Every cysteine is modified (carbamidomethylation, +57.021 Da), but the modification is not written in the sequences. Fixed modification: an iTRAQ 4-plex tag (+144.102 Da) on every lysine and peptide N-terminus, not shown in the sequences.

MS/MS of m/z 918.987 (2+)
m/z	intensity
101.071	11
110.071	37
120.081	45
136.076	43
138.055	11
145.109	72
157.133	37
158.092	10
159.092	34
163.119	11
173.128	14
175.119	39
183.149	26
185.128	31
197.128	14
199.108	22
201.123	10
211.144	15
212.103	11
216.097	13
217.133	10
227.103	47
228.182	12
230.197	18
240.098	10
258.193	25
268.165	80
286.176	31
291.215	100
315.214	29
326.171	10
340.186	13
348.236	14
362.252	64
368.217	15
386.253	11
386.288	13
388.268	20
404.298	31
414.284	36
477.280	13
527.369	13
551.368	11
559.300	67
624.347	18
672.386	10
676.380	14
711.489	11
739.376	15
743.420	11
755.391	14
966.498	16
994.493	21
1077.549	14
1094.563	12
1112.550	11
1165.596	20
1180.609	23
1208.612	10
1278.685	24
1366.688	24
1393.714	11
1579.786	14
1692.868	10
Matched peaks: 175.119 -> y1, 739.376 -> y6, 966.498 -> y8, 1094.563 -> y9, 1165.596 -> y10, 1278.685 -> y11, 1393.714 -> y12, 1579.786 -> y13, 258.193 -> b1, 559.300 -> b3, 672.386 -> b4, 743.420 -> b5, 158.092 -> y1-NH3, 1077.549 -> y9-NH3, 230.197 -> a1, 101.071 -> Q immonium, 136.076 -> Y immonium, 159.092 -> W immonium, 145.109 -> cleaved tag
Interpretation: IWDLAQQVSLNSYR (99%)
PTMs: only the fixed ones; Chemical formula: C80[13C]3H129N22[15N]O24; Calculated mass: 1835.9652 Da; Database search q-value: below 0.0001; Protein match: Methylosome protein WDR77 (Wdr77, Q99J09); Location: 151-164; Precursor neutral mass: 1835.959 Da; Stretches of unproven order: Q7-V8, S9-Y13

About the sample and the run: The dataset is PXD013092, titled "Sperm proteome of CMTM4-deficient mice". Taxon: Mus musculus. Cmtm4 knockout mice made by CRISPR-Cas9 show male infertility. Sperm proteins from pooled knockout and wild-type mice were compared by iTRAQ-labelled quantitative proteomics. Sample details: material: sperm; itraq mix: Cmtm4 knockout and wild type. Digestion was done with trypsin. Mass spectrometer used: Q Exactive.